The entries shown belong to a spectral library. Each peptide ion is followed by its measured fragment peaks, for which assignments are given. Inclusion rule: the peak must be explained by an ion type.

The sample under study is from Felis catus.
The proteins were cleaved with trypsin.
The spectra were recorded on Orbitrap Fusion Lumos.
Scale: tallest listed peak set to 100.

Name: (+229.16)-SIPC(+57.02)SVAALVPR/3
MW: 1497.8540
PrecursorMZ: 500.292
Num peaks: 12
175.119 20 y1
230.170 84 whole tag
255.145 25 y2-NH3
272.172 19 y2
371.238 25 y3
430.287 100 b2
484.325 25 y4
555.361 53 y5
626.399 95 y6
756.391 40 b5-H2O
774.400 42 b5
812.497 14 y8
Posterior probability: 98%